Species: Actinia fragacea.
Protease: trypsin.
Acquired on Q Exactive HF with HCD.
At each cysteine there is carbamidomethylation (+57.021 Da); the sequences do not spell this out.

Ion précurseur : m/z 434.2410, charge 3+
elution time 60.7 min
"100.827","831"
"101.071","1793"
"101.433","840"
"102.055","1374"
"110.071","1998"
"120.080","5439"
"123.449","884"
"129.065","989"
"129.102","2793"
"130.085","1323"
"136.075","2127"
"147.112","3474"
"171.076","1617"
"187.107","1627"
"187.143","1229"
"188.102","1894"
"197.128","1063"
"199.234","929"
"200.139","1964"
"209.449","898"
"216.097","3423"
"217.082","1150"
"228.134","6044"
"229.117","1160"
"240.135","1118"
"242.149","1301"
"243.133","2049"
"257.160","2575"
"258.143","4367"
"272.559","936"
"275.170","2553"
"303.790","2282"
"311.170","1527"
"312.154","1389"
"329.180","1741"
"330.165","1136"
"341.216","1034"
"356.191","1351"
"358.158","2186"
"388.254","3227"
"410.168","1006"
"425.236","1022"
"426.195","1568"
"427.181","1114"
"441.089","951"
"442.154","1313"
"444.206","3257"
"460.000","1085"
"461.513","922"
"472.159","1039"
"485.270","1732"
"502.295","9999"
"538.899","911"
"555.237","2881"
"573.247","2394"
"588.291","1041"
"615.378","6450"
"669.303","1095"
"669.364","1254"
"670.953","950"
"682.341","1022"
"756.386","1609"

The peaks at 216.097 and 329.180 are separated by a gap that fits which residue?
The peaks are 113.083 apart, matching leucine or isoleucine (L/I) with residue mass 113.084.

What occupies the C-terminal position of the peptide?
Lysine (K).

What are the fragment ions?
147.112 = y1 +K; 275.170 = y2 +Q; 388.254 = y3 +L; 502.295 = y4 +N; 615.378 = y5 +L; 216.097 = b2 +NT; 329.180 = b3 +L; 444.206 = b4 +D; 573.247 = b5 +E; 129.102 = y1-H2O; 130.085 = y1-NH3; 257.160 = y2-H2O; 258.143 = y2-NH3; 485.270 = y4-NH3; 311.170 = b3-H2O; 312.154 = b3-NH3; 426.195 = b4-H2O; 427.181 = b4-NH3; 555.237 = b5-H2O; 669.303 = b6-NH3; 188.102 = a2; 200.139 = int LN-CO; 228.134 = int LN; 229.117 = int LD; 242.149 = int LQ; 243.133 = int EI; 330.165 = int TLD; 341.216 = int ILN; 356.191 = int NLQ; 358.158 = int LDE; 101.071 = imm. Q; 102.055 = imm. E

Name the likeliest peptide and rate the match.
{"NTLDEILNLQK": "high"}

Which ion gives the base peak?
The m/z 502.295 peak is y4, meaning the last 4 residues (NLQK), charge 1+.

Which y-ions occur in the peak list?
y1, y2, y3, y4 and y5.

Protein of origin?
Centrosomal protein of 164 kDa-like (LOC116293618, A0A6P8HMI9, Actinia tenebrosa), residues 231 to 241.